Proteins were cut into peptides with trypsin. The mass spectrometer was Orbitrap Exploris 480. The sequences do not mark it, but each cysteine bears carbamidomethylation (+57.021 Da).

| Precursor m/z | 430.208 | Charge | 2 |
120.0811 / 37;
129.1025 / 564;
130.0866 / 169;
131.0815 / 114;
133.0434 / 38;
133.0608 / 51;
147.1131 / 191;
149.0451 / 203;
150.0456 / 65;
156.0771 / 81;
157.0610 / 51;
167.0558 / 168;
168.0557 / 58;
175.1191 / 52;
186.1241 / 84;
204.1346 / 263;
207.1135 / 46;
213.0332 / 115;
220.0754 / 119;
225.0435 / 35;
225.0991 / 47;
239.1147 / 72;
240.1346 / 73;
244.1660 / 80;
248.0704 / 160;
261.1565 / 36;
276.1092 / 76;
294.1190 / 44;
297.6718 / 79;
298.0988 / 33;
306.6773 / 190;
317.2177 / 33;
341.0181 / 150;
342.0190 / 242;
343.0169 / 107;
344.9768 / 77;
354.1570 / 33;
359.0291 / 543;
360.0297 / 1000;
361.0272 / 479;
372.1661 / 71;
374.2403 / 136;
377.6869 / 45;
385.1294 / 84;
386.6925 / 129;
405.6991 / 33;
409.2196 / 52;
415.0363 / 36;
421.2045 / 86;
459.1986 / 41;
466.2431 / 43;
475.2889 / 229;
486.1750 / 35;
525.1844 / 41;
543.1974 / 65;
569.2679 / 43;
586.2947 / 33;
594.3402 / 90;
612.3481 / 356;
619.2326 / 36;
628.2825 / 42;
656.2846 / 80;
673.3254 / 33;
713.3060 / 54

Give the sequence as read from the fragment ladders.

Given a precursor m/z of 430.208 and a charge of 2+, the neutral mass equals 858.401 Da.

y series, C-terminal end first, starting from the mass of water plus a proton (19.018):
y1 147.1131: +128.0953 = K
y2 204.1346: +57.0215 = G
y3 317.2177: +113.0831 = L/I
y4 374.2403: +57.0226 = G
y5 475.2889: +101.0486 = T
y6 612.3481: +137.0592 = H
Remainder from the last y ion to MH+: 247.06 = possibly C(+57.02) + S (order not shown)

The b series is read from the N-terminus and starts from a proton (1.007):
b2 248.0704: +247.0631 = possibly C(+57.02) + S (order not shown)
b3 385.1294: +137.0590 = H
b4 486.1750: +101.0456 = T
b5 543.1974: +57.0224 = G
b6 656.2846: +113.0872 = L/I
b7 713.3060: +57.0214 = G
Delta (MH+ - H2O - last b): 128.09 = K

That gives <gap 247.0631>HTGLGK; these steps do not settle the rest. Read L as L or I.

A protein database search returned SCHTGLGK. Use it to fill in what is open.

The gap of 247.0631 is SC(+57.02), calculated 247.063.
Peptide mass: 858.402 Da (calculated).

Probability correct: 99%
Explained peaks:
147.1131: y1
204.1346: y2
317.2177: y3
374.2403: y4
475.2889: y5
612.3481: y6
306.6773: y6^2
386.6925: y7^2
248.0704: b2
385.1294: b3
486.1750: b4
543.1974: b5
656.2846: b6
713.3060: b7
129.1025: y1-H2O
130.0866: y1-NH3
186.1241: y2-H2O
594.3402: y6-H2O
297.6718: y6-H2O^2
377.6869: y7-H2O^2
525.1844: b5-H2O
220.0754: a2
421.2045: precursor-H2O^2
409.2196: internal HTGL
133.0434: Imm-C(cam)